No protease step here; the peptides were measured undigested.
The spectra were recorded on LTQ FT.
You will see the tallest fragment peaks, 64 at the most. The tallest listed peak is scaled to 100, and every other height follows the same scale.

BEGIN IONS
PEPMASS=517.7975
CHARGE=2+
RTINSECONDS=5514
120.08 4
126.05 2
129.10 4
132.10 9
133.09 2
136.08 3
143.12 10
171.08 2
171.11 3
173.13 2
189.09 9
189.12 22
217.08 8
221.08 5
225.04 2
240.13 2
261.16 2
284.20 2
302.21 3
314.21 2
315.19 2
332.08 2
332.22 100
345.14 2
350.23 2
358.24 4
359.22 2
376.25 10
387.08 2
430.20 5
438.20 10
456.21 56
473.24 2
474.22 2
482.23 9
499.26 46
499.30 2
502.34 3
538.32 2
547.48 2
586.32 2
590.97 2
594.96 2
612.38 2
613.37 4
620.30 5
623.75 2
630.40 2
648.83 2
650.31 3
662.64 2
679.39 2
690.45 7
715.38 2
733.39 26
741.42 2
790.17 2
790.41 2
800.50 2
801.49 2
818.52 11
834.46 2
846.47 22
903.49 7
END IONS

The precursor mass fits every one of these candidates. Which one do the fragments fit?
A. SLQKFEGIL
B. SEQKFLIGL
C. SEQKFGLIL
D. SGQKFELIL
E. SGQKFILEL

Pick B, SEQKFLIGL.

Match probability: 99%
Peak labels: y1 at 132.10 | y2 at 189.12 | y3 at 302.21 | y6 at 690.45 | y7 at 818.52 | b2 at 217.08 | b3 at 345.14 | b4 at 473.24 | b5 at 620.30 | b6 at 733.39 | b7 at 846.47 | b8 at 903.49 | y2-H2O at 171.11 | y7-NH3 at 801.49 | b6-H2O at 715.38 | a2 at 189.09 | internal FL at 261.16 | internal KFLI at 502.34 | immonium F at 120.08